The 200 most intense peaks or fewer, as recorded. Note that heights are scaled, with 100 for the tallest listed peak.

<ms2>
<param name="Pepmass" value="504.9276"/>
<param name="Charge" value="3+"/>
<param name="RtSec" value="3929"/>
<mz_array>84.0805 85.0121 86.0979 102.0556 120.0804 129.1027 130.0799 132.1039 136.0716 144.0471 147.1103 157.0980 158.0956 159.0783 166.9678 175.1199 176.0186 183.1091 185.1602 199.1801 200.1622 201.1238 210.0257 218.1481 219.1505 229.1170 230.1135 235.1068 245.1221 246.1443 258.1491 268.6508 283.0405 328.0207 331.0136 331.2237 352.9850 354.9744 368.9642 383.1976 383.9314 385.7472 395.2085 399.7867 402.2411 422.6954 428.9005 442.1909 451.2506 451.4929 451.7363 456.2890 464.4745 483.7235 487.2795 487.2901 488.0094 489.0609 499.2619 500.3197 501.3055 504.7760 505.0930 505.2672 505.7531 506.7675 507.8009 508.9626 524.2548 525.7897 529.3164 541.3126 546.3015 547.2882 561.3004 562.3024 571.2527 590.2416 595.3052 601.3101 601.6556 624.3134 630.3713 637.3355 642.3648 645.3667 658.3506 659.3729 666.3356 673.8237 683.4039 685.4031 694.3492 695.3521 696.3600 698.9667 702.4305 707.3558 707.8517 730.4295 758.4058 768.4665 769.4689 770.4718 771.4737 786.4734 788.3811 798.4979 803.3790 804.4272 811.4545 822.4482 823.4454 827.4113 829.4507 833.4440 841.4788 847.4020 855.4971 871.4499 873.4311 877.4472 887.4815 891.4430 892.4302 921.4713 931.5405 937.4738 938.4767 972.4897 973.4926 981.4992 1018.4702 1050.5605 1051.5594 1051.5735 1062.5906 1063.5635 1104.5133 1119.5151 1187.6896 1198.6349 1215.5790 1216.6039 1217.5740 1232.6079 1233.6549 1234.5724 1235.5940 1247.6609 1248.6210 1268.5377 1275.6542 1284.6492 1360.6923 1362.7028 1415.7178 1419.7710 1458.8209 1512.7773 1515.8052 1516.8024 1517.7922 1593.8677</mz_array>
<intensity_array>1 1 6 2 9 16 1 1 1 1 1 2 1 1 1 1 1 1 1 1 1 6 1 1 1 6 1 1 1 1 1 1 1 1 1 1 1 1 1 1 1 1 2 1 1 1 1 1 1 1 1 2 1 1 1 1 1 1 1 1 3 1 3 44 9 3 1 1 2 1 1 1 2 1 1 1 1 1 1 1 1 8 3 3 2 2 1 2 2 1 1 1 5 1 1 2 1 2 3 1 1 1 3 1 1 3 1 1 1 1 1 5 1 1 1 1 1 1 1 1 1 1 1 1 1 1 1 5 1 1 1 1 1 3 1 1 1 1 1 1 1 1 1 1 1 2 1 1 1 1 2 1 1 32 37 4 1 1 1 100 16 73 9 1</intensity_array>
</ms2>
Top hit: VESFLDKGIEGYR
Reliability: almost certain, 99%
Mass error: -0.7 ppm | Intensity explained: 36% | Bond coverage: 10 of 12 | Neutral mass: 1511.761 Da | Order taken from the database: S3-F4, G11-Y12
Peak identities: precursor = 1512.7773, y(11) = 1284.6492, imm F = 120.0804, a(2) = 201.1238, b(2) = 229.1170, imm L/I = 86.0979, y(6) = 694.3492, y(7) = 822.4482, y(8) = 937.4738, y(9) = 1050.5605, y(5) = 637.3355, y(4) = 524.2548, y(12)(2+) = 707.3558, imm E = 102.0556, y(3) = 395.2085, y(9)(2+) = 525.7897, y(9) M+1 = 1051.5594, imm K-NH3 = 84.0805, y(7) M+1 = 823.4454, y(1) = 175.1199, precursor-NH3(3+) = 499.2619, y(1)-NH3 = 158.0956, y(7)-H2O = 804.4272, y(8) M+1 = 938.4767, b(9)-NH3 = 972.4897, y(6) M+1 = 695.3521, y(6) M+2 = 696.3600, b(9)-NH3 M+1 = 973.4926

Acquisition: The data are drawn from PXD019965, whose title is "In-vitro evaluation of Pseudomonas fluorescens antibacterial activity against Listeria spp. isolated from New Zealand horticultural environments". Derived from Pseudomonas fluorescens. Experimental condition: material: cells; medium: BHI broth; time: 24 h growth; extract: whole-cell lysate, tryptic digest. The proteins underwent trypsin digestion. Spectra were acquired on TripleTOF 6600.